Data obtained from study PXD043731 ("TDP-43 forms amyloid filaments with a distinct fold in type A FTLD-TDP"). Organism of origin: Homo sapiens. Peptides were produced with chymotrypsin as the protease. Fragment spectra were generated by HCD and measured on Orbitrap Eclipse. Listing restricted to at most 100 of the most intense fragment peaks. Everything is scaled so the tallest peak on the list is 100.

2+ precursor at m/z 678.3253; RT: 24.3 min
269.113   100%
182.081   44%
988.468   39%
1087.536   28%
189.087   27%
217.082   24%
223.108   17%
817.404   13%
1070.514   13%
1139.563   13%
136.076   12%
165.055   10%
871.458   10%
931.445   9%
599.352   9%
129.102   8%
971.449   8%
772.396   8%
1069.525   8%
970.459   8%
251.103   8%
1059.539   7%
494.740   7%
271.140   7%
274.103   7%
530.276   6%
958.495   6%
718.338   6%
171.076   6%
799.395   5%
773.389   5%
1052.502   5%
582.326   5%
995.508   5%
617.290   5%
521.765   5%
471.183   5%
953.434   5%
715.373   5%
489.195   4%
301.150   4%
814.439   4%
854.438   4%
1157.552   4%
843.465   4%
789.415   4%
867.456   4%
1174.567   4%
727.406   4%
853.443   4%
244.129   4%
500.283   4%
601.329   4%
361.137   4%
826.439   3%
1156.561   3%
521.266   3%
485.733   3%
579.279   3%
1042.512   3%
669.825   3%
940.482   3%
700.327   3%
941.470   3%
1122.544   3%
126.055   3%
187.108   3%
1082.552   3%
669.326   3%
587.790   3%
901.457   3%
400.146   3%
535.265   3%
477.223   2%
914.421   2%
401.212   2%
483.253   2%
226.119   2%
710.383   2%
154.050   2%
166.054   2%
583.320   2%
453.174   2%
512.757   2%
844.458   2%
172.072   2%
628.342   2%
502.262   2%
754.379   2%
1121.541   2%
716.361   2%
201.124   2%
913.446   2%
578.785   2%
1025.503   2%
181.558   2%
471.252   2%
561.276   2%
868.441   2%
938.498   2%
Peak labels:
182.081 → y1 +Y
269.113 → y2 +S
867.456 → y7
938.498 → y8 +A
1082.552 → y10 +GS
1139.563 → y11 +G
217.082 → b2 +ES
274.103 → b3 +G
489.195 → b6 +GSA
931.445 → b10
1087.536 → b11 +R
1174.567 → b12 +S
587.790 → b12++
251.103 → y2-H2O
521.266 → y4-NH3
1122.544 → y11-NH3
561.276 → y11-H2O++
400.146 → b5-H2O
471.183 → b6-H2O
1069.525 → b11-H2O
1070.514 → b11-NH3
535.265 → b11-H2O++
1156.561 → b12-H2O
1157.552 → b12-NH3
578.785 → b12-H2O++
579.279 → b12-NH3++
189.087 → a2
1059.539 → a11
669.326 → precursor-H2O++
136.076 → imm. Y
669.825 → precursor-H2O++ M+1
Ranking: {"ESGGSADITLRSY": 0.95}
Modified residues: none
Formula: C56H90N16O23
Monoisotopic mass: 1354.6365 Da
Error: -0.3 ppm
Bond coverage: 7 of 12
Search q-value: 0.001
Protein: SH2B adapter protein 2 (SH2B2, O14492)
Protein positions: 502-514